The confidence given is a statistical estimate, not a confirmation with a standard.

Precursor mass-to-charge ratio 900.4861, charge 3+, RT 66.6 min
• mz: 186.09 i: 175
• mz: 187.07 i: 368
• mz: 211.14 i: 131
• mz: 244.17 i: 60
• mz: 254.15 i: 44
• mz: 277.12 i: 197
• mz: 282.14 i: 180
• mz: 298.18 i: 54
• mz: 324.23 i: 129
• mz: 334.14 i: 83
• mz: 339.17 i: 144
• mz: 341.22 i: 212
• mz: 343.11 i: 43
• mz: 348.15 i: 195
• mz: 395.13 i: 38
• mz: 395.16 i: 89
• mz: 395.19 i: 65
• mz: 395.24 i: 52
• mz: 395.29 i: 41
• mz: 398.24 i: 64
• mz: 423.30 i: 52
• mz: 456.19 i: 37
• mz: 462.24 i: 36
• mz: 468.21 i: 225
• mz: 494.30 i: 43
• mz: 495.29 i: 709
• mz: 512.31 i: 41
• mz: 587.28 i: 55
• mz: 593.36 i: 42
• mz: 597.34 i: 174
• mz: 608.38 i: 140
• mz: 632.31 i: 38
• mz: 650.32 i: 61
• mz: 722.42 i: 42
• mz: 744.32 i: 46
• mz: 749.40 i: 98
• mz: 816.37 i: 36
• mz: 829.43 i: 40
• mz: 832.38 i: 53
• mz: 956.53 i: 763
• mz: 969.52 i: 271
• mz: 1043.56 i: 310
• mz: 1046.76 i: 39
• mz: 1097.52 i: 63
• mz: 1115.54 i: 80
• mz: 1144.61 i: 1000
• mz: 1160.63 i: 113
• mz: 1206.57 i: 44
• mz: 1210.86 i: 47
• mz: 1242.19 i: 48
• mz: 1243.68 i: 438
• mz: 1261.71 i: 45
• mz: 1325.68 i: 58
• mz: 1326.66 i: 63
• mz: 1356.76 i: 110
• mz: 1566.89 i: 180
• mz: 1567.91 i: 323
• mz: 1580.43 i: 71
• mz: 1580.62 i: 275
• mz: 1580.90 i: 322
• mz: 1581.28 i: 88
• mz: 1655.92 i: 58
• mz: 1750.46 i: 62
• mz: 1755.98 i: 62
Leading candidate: QGIGEFEAITSPLLVTSPHNLPGPPK
Confidence: secure
Modifications: none | Precursor mass error: +1.3 ppm | Explained intensity: 68% | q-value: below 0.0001 | Stretches of unproven order: Q1-G2, I3-F6, E7-A8, I9-S11, P12-L13, P18-H19, P25-K26
Interpreted peaks: 186.09 [b2] | 187.07 [int GE] | 211.14 [int PL] | 244.17 [y2] | 277.12 [int EF] | 282.14 [b3-NH3] | 298.18 [int SPL] | 324.23 [int PLL] | 334.14 [int GEF] | 339.17 [b4-NH3] | 341.22 [y3] | 348.15 [int FEA] | 398.24 [y4] | 423.30 [int PLLV] | 462.24 [int PHNL] | 468.21 [b5-NH3] | 495.29 [y5] | 608.38 [y6] | 632.31 [b6] | 722.42 [y7] | 744.32 [b7-NH3] | 832.38 [b8] | 956.53 [y9] | 1043.56 [y10] | 1115.54 [b11-H2O] | 1144.61 [y11] | 1243.68 [y12] | 1325.68 [b13-H2O] | 1326.66 [b13-NH3] | 1356.76 [y13] | 1566.89 [y15]

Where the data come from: In terms of species, the sample is from Schistosoma mansoni. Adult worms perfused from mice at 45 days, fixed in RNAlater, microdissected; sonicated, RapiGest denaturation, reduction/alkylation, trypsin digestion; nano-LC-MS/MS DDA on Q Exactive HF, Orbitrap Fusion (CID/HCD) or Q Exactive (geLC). The sample: material: esophageal fragment; time: adult, 45 days after mouse infection. The protease here was trypsin.